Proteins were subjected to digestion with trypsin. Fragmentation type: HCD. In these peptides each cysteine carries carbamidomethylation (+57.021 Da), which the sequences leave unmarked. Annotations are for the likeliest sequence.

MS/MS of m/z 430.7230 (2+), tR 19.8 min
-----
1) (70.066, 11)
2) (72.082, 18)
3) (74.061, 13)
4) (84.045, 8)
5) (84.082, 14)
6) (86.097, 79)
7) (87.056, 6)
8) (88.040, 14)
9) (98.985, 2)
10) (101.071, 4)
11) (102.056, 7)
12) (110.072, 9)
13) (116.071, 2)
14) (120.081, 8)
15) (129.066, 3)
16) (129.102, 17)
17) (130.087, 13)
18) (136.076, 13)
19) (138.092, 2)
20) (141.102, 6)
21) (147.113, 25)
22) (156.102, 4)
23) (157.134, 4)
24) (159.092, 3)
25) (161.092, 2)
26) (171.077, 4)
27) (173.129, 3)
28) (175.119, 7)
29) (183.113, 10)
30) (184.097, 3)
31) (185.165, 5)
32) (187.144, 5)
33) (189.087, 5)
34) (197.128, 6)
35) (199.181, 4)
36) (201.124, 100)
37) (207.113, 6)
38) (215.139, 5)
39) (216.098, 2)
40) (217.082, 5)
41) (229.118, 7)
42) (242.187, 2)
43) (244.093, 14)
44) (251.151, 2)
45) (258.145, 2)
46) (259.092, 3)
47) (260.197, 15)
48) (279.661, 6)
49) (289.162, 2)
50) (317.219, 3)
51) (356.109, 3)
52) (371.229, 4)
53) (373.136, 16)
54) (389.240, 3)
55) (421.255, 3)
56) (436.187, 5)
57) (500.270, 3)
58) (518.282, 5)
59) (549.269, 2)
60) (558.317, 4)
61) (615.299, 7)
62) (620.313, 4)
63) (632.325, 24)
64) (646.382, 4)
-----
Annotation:
* 84.045 = imm(E-H2O)
* 84.082 = imm(K-NH3)
* 86.097 = imm(L/I)
* 87.056 = imm(N)
* 88.040 = a_1
* 102.056 = imm(E)
* 129.102 = y_1-H2O
* 130.087 = y_1-NH3
* 147.113 = y_1
* 201.124 = a_2
* 216.098 = NE-CO internal
* 229.118 = b_2
* 242.187 = y_2-H2O
* 244.093 = NE internal
* 259.092 = EE internal
* 260.197 = y_2
* 371.229 = y_3-H2O
* 373.136 = NEE internal
* 389.240 = y_3
* 500.270 = y_4-H2O
* 518.282 = y_4
* 615.299 = y_5-NH3
* 632.325 = y_5
Best match: DLNEEIK
Reliability: almost certain, 98%
Other contenders: none in contention
Modified residues: none; Elemental formula: C36H61N9O15; Calculated monoisotopic mass: 859.4287 Da; Error: +3.2 ppm; Explained intensity: 65%; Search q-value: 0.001; Precursor neutral mass: 859.431 Da